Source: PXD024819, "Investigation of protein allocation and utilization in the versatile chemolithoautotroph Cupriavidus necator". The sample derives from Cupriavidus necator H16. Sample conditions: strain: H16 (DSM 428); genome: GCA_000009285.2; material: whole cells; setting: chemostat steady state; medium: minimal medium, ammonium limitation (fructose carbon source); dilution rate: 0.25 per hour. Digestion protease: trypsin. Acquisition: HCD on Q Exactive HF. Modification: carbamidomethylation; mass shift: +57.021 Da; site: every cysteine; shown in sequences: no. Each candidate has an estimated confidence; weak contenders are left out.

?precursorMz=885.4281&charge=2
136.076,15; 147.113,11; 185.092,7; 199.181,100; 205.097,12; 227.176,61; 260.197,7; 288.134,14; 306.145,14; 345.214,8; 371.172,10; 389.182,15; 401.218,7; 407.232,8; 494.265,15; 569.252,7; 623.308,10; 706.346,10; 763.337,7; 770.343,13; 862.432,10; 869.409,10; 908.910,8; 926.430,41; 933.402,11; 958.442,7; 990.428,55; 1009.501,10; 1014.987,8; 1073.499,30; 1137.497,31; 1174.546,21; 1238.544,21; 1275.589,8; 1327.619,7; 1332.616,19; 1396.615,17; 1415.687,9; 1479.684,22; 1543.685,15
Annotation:
y1	147.113
y2	260.197
y3	407.232
y4	494.265
y5	623.308
y6	770.343
y7	933.402
y8	990.428
y9	1137.497
y9++	569.252
y10	1238.544
y12	1396.615
y13	1543.685
b2	227.176
y6-CH4SO	706.346
y7-CH4SO	869.409
y8-CH4SO	926.430
y9-CH4SO	1073.499
y10-CH4SO	1174.546
y11-CH4SO	1275.589
y12-CH4SO	1332.616
y13-CH4SO	1479.684
y13-H2O++	763.337
a2	199.181
int. FG	205.097
int. FGT-H2O	288.134
int. FGT	306.145
imm(Y)	136.076
Peptide candidates:
* LIFGTTFGYM(+15.99)ESM(+15.99)LK: secure
Molecular formula: C81H124N16O24S2
Theoretical neutral mass: 1768.8416 Da
Precursor mass error: +0.0 ppm
Explained intensity: 85%
Bonds covered: 12 of 14
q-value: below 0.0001
Species: Cupriavidus necator
Precursor neutral mass: 1768.842 Da
Residues the ladder does not order: G4-T5